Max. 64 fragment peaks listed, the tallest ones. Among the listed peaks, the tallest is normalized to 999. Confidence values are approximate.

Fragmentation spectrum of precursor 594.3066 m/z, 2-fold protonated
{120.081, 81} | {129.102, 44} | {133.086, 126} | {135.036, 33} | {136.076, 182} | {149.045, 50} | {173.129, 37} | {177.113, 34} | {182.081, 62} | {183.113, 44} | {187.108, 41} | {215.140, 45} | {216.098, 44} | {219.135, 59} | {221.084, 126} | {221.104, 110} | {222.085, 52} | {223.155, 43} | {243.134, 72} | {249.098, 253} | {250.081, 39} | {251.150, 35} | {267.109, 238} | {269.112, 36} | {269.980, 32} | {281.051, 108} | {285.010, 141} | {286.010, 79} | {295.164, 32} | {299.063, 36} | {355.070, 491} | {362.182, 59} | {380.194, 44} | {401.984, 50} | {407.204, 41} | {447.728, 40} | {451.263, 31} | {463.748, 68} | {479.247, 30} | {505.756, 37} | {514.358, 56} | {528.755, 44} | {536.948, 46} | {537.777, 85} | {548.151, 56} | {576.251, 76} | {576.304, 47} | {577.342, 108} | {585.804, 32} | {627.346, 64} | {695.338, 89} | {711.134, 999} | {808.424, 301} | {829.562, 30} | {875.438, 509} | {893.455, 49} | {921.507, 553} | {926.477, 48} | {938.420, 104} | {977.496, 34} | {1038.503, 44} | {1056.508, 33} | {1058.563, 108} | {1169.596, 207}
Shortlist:
1) EHIIREDYL (0.99)
Modifications: none; Chemical formula: C53H82N14O17; Error: +0.3 ppm; Matched intensity: 37%; Bond coverage: 6 of 8; Species: Homo sapiens; Precursor neutral mass: 1186.599 Da
Ions assigned: 295.164 y(2) +YL | 695.338 y(5) +RED | 808.424 y(6) +I | 921.507 y(7) +I | 1058.563 y(8) +H | 267.109 b(2) +EH | 380.194 b(3) +I | 893.455 b(7) | 1056.508 b(8) +Y | 528.755 b(8)++ | 249.098 b(2)-H2O | 362.182 b(3)-H2O | 875.438 b(7)-H2O | 1038.503 b(8)-H2O | 585.804 p-NH3++ | 136.076 immonium Y

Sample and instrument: Derived from Homo sapiens. Conditions of this sample: material: primary tumor tissue (colon); clinical group: colorectal adenocarcinoma; extract: HLA class I peptides (W6/32 immunoprecipitation). Prep note: protease digestion skipped. The measurements were made on Orbitrap Ascend.